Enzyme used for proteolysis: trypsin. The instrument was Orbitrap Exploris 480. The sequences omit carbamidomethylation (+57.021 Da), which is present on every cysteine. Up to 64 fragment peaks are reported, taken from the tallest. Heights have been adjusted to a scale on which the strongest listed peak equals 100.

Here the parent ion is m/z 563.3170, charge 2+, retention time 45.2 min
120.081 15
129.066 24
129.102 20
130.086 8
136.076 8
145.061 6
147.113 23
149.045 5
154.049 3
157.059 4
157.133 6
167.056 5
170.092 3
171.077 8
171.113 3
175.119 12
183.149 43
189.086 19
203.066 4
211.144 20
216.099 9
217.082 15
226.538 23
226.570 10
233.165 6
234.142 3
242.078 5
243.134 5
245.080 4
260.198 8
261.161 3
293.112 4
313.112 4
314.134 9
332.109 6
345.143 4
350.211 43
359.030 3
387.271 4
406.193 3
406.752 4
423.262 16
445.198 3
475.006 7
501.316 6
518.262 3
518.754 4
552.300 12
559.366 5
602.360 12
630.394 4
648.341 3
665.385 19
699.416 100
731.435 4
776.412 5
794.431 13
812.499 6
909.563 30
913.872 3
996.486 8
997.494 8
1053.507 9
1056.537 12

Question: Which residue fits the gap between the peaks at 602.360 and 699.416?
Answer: The spacing comes out at 97.056. That corresponds to proline (P), residue mass 97.053.

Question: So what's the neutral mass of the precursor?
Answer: Using (m/z − 1.00728) × 2, the mass is 1124.619 Da.

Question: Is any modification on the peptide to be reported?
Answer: Negative.

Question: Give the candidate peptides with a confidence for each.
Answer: SEPLPTGGVLR
Reliability: 99%

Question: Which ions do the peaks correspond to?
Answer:
mz,ion
175.119,y_1
189.086,a_2
217.082,b_2
314.134,b_3
350.211,y_7++
387.271,y_3
406.752,y_8++
501.316,y_5
602.360,y_6
699.416,y_7
812.499,y_8
Further peaks fit a co-eluting peptide: AGSDELEYLK [z=2] - b_2 129.066, y_1 147.113, b_3 216.099, y_2 260.198, y_3 423.262, y_4 552.300, y_5 665.385, y_6 794.431, y_8 996.486, y_9 1053.507